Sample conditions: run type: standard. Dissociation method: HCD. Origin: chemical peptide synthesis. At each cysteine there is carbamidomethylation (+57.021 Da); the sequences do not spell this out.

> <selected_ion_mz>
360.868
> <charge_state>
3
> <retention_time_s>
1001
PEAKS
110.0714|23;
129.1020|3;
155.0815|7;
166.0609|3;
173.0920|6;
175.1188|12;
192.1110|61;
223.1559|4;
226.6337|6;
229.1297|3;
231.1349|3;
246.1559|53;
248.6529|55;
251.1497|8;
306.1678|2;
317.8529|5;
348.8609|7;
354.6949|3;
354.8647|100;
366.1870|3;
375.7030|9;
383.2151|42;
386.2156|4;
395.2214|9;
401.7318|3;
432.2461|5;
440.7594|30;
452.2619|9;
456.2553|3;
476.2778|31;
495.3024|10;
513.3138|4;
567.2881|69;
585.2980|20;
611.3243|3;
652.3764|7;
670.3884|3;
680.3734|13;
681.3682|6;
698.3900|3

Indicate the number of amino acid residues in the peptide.
Peptide length = 9 residues.

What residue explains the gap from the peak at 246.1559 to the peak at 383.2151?
That is a gap of 137.0592, so it matches histidine (H) (residue mass 137.0589).

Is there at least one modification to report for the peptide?
None to report.

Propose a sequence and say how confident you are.
1) EALRDLHAR (high)

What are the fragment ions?
110.0714 immonium H
173.0920 a2
175.1188 y1
192.1110 y3(2+)
223.1559 int(LH-28)
226.6337 b4-18(2+)
229.1297 y2-17
246.1559 y2
248.6529 y4(2+)
251.1497 int(LH)
306.1678 y5(2+)
317.8529 y8(3+)
354.8647 parent-18(3+)
366.1870 y3-17
375.7030 y6-17(2+)
383.2151 y3
432.2461 y7-17(2+)
440.7594 y7(2+)
452.2619 b4-18
456.2553 int(ALRD)
476.2778 y8(2+)
567.2881 b5-18
585.2980 b5
611.3243 y5
680.3734 b6-18